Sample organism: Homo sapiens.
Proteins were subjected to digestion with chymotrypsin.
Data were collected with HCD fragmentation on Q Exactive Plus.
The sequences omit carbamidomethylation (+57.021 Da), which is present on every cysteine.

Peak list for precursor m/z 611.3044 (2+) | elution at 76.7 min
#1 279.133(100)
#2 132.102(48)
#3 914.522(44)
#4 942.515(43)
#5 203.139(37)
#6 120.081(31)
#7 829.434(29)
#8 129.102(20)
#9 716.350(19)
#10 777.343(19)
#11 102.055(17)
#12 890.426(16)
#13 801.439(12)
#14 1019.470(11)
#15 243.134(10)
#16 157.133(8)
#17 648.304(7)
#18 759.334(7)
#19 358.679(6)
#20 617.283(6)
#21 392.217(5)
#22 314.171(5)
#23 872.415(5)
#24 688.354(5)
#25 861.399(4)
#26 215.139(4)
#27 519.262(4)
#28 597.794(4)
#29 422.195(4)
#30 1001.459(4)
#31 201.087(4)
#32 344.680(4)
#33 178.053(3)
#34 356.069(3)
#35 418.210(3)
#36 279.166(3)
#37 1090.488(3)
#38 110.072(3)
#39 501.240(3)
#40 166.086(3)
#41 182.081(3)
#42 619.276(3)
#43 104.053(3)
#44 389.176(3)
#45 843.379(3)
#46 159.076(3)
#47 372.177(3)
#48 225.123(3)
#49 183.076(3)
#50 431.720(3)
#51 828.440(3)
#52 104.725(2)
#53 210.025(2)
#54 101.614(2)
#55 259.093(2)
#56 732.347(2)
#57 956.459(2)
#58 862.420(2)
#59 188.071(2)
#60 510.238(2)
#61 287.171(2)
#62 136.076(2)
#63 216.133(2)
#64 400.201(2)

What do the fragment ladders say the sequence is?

The precursor at m/z 611.3044 with charge 2+ has a neutral mass of 1220.594 Da.

b series (read from the N-terminus; start 1.007, a proton):
b2 159.076: +158.069 = maybe A + S, or G + T; order not shown
b3 287.171: +128.095 = K
b4 418.210: +131.039 = M
b5 519.262: +101.052 = T
b6 648.304: +129.042 = E
b7 777.343: +129.039 = E
b8 890.426: +113.083 = L/I
b9 1019.470: +129.044 = E
Gap between the last b ion and the whole peptide (MH+, less water): 184.12 = maybe A + L/I; order not shown

What the steps support is (158.069 Da)KMTEELE(184.12 Da); they leave the rest open. L = Leu or Ile.

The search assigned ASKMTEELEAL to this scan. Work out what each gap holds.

158.069 = AS (calculated 158.069)
184.12 = AL (calculated 184.121)
Whole peptide: calculated 1220.596 Da, measured 1220.594.

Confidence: almost certain
Peak annotations: 102.06 (Imm-E) | 104.05 (Imm-M) | 132.10 (y1) | 159.08 (b2) | 203.14 (y2) | 287.17 (b3) | 314.17 (y3-H2O) | 372.18 (EEL internal) | 389.18 (b7^2) | 400.20 (b4-H2O) | 418.21 (b4) | 510.24 (b9^2) | 519.26 (b5) | 648.30 (b6) | 759.33 (b7-H2O) | 777.34 (b7) | 872.42 (b8-H2O) | 890.43 (b8) | 1001.46 (b9-H2O) | 1019.47 (b9)